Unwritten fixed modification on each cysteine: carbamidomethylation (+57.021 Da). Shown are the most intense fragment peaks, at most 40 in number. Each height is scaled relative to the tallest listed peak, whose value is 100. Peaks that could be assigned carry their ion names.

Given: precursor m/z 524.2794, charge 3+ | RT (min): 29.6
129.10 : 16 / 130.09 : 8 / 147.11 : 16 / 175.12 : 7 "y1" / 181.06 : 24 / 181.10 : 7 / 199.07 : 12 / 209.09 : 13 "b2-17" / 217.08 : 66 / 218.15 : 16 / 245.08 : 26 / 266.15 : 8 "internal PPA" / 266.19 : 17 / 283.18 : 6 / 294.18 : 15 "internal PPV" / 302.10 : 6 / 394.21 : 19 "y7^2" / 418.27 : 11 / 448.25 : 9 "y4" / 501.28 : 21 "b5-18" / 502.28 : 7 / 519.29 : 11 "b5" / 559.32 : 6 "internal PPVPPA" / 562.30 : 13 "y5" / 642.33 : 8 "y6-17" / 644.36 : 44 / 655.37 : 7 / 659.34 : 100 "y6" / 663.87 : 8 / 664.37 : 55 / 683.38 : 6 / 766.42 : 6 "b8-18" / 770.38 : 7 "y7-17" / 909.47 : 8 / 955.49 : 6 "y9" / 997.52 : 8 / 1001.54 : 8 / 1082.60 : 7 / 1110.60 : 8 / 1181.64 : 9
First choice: QPPPVPPAQPNSSVR, probability 0.90
Elemental formula: C69H111N21O21
Monoisotopic mass: 1569.8263 Da
Error: -6.3 ppm
Explained intensity: 38%
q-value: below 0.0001
Neutral mass: 1569.816 Da
Residues the ladder does not order: Q1-V5, P7-A8, S12-V14

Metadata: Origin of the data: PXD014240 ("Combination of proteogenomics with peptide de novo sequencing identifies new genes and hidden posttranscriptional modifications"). The sample originates from Sordaria macrospora. Sample conditions: strain: R19027 (wild type); genotype: wild type; genome: PRJNA391581; material: mycelium; time: 7 days; medium: BMM liquid medium; method: trypsin digestion, pH 8. enzyme=trypsin.